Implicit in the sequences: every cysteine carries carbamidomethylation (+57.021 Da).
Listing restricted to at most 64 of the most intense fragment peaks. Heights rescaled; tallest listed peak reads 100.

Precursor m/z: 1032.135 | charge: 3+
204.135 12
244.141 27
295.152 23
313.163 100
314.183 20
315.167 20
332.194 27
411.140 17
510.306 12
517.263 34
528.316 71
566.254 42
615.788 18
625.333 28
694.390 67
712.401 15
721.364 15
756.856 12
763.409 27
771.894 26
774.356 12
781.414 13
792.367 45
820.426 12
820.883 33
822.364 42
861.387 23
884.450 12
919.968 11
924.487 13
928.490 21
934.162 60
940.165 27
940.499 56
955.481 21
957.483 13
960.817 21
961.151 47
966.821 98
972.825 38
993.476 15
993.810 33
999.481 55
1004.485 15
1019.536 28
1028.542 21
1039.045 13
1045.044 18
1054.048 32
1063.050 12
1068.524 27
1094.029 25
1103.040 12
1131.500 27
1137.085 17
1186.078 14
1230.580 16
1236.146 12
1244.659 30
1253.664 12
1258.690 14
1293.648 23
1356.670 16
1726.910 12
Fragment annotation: y2 at 204.135 | y3 at 332.194 | y5 at 528.316 | y7 at 792.367 | b2 at 244.141 | b3 at 411.140 | b7 at 822.364 | b10 at 1131.500 | b10^2+ at 566.254 | b11^2+ at 615.788 | b14^2+ at 756.856 | b15^2+ at 820.883 | b19^2+ at 1004.485 | b20^2+ at 1068.524 | y3-18 at 314.183 | y3-17 at 315.167 | y7-98 at 694.390 | y7-18 at 774.356 | y8-98 at 861.387 | y13-98 at 1356.670 | y25-98^2+ at 1293.648 | b3-98 at 313.163 | b10-98^2+ at 517.263 | b15-98^2+ at 771.894 | b16-98^2+ at 820.426 | b17-98^2+ at 884.450 | b18-98^2+ at 919.968 | b19-98^2+ at 955.481 | b20-98^2+ at 1019.536 | b21-98^2+ at 1103.040 | precursor-98^3+ at 999.481
First choice: RSS[+79.9663]PSARPPDVPGQQPQAAKS[+79.9663]PS[+79.9663]PVQGK
Match probability: 0.90
Lower-ranked matches: RS[+79.9663]SPSARPPDVPGQQPQAAKS[+79.9663]PS[+79.9663]PVQGK (0.05)
The doubt is over which residue is modified.
Modified residues: phosphorylation on S3, phosphorylation on S21 and phosphorylation on S23; Chemical formula: C121H203N40O49P3; Share of listed intensity explained: 53%

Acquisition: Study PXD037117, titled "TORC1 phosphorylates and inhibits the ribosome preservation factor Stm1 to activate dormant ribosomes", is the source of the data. The study covers Saccharomyces cerevisiae and Homo sapiens. Recorded for this sample: extract: phosphopeptides (Fe(III)-IMAC enrichment). Which instrument? Orbitrap Fusion Lumos.